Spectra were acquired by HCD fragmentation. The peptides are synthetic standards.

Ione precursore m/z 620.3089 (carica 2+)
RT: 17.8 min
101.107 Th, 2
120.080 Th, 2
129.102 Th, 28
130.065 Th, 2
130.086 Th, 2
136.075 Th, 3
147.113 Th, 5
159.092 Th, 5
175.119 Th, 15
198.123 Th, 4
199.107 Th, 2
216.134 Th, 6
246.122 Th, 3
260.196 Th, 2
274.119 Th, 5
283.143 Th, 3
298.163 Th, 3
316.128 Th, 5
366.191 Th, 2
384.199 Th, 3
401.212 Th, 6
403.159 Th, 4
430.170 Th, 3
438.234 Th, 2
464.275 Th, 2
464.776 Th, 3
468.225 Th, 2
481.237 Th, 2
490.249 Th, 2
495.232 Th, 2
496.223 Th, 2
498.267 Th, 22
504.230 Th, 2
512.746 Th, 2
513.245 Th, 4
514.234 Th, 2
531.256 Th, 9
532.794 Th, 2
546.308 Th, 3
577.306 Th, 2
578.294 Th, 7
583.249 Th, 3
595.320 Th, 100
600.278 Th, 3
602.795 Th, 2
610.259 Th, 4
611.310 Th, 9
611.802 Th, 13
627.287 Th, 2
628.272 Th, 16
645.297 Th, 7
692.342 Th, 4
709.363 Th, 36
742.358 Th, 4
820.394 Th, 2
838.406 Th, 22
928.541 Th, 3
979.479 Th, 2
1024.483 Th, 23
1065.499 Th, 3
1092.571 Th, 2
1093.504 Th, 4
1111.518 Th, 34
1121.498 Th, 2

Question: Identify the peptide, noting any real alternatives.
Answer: KSWENPPPER
Match probability: 99%

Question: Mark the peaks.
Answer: a(1)+ (101.107), imm. W (159.092), y(1)+ (175.119), b(2)-H2O+ (198.123), b(2)-NH3+ (199.107), b(2)+ (216.134), internal SW-CO (246.122), internal SW (274.119), y(5)++ (298.163), internal WE (316.128), b(3)-H2O+ (384.199), y(3)+ (401.212), internal SWE (403.159), internal WEN (430.170), y(4)-NH3+ (481.237), y(4)+ (498.267), y(8)-NH3++ (504.230), y(8)++ (512.746), b(4)-H2O+ (513.245), b(4)-NH3+ (514.234), b(4)+ (531.256), y(5)-H2O+ (577.306), y(5)-NH3+ (578.294), y(5)+ (595.320), precursor-H2O++ (611.310), precursor-NH3++ (611.802), b(5)-H2O+ (627.287), b(5)-NH3+ (628.272), b(5)+ (645.297), y(6)-NH3+ (692.342), y(6)+ (709.363), b(6)+ (742.358), y(7)-H2O+ (820.394), y(7)+ (838.406), y(8)+ (1024.483), b(9)+ (1065.499), y(9)-H2O+ (1093.504), y(9)+ (1111.518)